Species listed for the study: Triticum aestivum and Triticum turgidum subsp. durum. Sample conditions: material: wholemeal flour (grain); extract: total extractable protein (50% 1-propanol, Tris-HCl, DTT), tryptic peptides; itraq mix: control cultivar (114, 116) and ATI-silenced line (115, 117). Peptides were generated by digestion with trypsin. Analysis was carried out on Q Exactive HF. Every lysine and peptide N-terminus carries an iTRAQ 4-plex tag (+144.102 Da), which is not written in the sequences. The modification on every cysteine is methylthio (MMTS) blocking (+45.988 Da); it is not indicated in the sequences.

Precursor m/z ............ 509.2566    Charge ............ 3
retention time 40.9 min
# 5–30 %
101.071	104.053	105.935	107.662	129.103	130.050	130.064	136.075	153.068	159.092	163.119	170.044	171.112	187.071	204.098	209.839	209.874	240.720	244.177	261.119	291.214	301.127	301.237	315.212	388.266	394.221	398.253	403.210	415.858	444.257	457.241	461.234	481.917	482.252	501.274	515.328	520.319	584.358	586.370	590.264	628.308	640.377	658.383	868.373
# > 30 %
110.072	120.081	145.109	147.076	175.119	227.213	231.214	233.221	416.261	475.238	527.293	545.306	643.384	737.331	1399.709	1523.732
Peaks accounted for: 175.119 = y1 +R, 475.238 = y3 +YH, 590.264 = y4 +D, 737.331 = y5 +F, 868.373 = y6 +M, 244.177 = b1 +V, 315.212 = b2 +A, 444.257 = b3 +E, 545.306 = b4 +T, 658.383 = b5 +L, 527.293 = b4-H2O, 640.377 = b5-H2O, 416.261 = a3, 104.053 = immonium M, 110.072 = immonium H, 120.081 = immonium F, 136.075 = immonium Y, 145.109 = whole tag
First choice: VAETLMFDYHR
Probability: 99%
Other possibilities: -
Monoisotopic mass: 1524.7517 Da | Cleavages seen: 9 of 10 | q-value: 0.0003 | Residues whose order the peaks leave open: Y9-H10